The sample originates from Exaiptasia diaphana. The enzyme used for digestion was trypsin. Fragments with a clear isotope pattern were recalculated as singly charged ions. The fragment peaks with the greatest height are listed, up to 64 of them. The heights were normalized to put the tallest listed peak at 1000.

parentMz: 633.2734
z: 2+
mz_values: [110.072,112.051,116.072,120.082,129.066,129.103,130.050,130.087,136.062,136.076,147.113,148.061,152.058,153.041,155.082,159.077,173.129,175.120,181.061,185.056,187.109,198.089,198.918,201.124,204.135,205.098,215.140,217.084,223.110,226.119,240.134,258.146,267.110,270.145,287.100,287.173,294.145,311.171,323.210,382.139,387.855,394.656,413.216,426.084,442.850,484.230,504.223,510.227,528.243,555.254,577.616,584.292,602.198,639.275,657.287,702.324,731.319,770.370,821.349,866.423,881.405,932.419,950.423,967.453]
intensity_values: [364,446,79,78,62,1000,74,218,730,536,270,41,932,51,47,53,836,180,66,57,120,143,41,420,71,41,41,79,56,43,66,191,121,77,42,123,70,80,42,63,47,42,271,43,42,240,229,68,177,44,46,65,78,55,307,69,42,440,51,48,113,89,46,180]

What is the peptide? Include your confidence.
SLS[+79.9663]QLEDHEK, 99%

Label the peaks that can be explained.
129.10 -> y1-H2O | 173.13 -> a2 | 770.37 -> y6 | 201.12 -> b2 | 110.07 -> immonium H | 657.29 -> y5 | 413.22 -> y3 | 147.11 -> y1 | 484.23 -> y8-H3PO4++ | 130.09 -> y1-NH3 | 258.15 -> y2-H2O | 967.45 -> y8-H3PO4 | 528.24 -> y4 | 881.41 -> y7-NH3 | 270.15 -> b3-H3PO4 | 510.23 -> y4-H2O | 584.29 -> p-H3PO4++ | 382.14 -> int EDH | 639.28 -> y5-H2O